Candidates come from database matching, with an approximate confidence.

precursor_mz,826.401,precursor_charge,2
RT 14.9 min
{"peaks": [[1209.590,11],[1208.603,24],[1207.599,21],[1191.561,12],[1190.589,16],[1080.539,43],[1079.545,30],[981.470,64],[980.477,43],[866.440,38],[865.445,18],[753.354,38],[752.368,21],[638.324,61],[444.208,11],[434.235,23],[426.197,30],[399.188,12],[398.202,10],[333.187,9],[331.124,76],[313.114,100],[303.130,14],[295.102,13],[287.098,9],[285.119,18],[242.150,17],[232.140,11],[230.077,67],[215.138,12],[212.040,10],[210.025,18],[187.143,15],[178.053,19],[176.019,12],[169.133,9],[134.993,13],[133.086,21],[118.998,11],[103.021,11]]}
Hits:
* DNTLQVDIN[Deamidated]GFTTGR 95%
Modified residues: deamidation on N9; Calculated monoisotopic mass: 1650.7849 Da; Matched intensity: 63%; Bond coverage: 11 of 14; From protein: Transforming growth factor beta-1 proprotein (TGFB1, P01137); Position in protein: 229-243; Protein's organism: Homo sapiens; Stretches of unproven order: D1-N2, G10-F11, G14-R15
Peak annotations: [(232.140, "y2 +GR"), (333.187, "y3 +T"), (434.235, "y4 +T"), (638.324, "y6 +GF"), (753.354, "y7 +N[Deamidated]"), (866.440, "y8 +I"), (981.470, "y9 +D"), (1080.539, "y10 +V"), (230.077, "b2 +DN"), (331.124, "b3 +T"), (444.208, "b4 +L"), (1191.561, "y11-NH3"), (313.114, "b3-H2O"), (426.197, "b4-H2O"), (303.130, "a3"), (187.143, "int. TL-CO"), (215.138, "int. TL"), (242.150, "int. LQ")]

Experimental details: Source organism: Homo sapiens. Sample conditions: material: recombinant latency-associated peptide of TGF-beta1. Proteins were cut into peptides with trypsin. Fragmentation mode: HCD.